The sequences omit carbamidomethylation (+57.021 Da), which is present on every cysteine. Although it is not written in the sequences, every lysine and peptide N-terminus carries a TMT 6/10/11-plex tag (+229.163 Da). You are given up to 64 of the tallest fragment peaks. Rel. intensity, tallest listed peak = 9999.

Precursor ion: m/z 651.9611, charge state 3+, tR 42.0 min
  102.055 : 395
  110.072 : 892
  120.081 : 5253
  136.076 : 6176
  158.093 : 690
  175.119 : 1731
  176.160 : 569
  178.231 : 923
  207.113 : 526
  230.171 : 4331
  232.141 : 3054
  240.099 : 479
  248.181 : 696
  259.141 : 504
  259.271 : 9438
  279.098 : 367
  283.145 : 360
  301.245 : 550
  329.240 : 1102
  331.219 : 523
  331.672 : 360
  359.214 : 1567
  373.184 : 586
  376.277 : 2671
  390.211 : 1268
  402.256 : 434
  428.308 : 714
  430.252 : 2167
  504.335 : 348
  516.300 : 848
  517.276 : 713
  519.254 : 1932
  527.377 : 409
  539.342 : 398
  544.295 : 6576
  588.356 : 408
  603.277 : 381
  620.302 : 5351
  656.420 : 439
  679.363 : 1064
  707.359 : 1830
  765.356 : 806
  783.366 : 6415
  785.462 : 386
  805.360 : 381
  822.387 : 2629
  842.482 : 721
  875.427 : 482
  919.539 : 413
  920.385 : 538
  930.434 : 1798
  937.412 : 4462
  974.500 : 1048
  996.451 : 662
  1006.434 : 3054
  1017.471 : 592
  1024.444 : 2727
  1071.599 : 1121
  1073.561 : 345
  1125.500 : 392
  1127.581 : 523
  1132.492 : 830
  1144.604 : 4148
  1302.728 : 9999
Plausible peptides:
1. EANYDDSFYTENTR - 99%
Modified residues: only the fixed ones
Calculated monoisotopic mass: 1952.8591 Da
Bond coverage: 12 of 13
Protein: Phosphoenolpyruvate carboxykinase (ATP) (pckA, P54418)
Protein's organism: Bacillus subtilis
Observed mass: 1952.861 Da
Order not fixed by the main ion series: N12-T13
Interpreted peaks: E immonium = 102.055, F immonium = 120.081, Y immonium = 136.076, y1-17 = 158.093, y1 = 175.119, intact tag = 230.171, y2-17 = 259.141, int. YD = 279.098, a1 = 331.219, b1 = 359.214, y3-17 = 373.184, y3 = 390.211, a2 = 402.256, b2 = 430.252, a3 = 516.300, y4 = 519.254, b3 = 544.295, y5-17 = 603.277, y5 = 620.302, a4 = 679.363, b4 = 707.359, y6-18 = 765.356, y6 = 783.366, b5-17 = 805.360, b5 = 822.387, b6-17 = 920.385, y7 = 930.434, b6 = 937.412, a7 = 996.451, b7-18 = 1006.434, y8 = 1017.471, b7 = 1024.444, y9 = 1132.492

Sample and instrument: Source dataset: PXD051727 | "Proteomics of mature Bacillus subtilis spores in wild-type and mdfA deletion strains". Sample from Bacillus subtilis PY79. Conditions of this sample: strain: PY79; material: mature spores; extract: high pH reversed-phase peptide fraction; fraction: 1. Proteins were subjected to digestion with trypsin. The spectra were recorded on Orbitrap Fusion.